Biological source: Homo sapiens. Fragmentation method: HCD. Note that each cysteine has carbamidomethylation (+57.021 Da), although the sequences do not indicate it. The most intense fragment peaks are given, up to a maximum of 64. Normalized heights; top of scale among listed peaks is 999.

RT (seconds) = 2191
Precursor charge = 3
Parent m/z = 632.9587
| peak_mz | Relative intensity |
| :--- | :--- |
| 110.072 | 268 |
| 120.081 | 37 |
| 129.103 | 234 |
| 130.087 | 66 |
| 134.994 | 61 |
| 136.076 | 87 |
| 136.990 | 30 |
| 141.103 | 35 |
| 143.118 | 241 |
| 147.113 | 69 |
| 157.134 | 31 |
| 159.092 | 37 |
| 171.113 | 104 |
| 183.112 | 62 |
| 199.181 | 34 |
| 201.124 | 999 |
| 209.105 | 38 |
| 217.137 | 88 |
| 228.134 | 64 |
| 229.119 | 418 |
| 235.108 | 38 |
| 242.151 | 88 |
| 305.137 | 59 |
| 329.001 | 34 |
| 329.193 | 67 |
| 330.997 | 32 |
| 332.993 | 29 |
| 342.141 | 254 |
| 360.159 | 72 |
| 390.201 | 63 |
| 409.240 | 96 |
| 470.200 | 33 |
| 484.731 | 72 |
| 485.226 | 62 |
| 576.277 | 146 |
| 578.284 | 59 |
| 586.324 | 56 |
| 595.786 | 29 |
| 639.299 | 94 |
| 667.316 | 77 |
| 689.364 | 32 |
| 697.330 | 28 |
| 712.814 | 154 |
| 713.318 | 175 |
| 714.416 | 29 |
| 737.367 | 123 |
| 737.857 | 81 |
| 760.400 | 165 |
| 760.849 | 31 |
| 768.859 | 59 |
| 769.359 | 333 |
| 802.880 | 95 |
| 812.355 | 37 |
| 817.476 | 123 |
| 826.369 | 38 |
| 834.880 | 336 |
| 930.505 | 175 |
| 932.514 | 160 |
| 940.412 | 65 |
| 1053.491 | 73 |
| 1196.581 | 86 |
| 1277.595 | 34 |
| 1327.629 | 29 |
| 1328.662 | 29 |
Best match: DLMLM(ox)SHLQDNIQHAD (prob. 99%)
Molecular formula: C78H125N23O28S2 | Monoisotopic mass: 1895.8506 Da | Bonds covered: 11 of 15 | Stretches of unproven order: D1-L2, N11-I12, H14-D16
Marked peaks: 201.124 a2, 229.119 b2, 834.880 y14^2+, 769.359 y13^2+, 110.072 H immonium, 342.141 y3, 713.318 y12^2+ isotope, 712.814 y12^2+, 802.880 y14-CH4SO^2+, 639.299 y11^2+, 242.151 internal LQ, 1053.491 y9, 360.159 b3, 940.412 y8, 228.134 internal NI, 826.369 b7-H2O, 209.105 internal HA, 812.355 y7, 1277.595 y11, 470.200 y4, 760.849 y13-NH3^2+, 595.786 y10^2+, 697.330 y6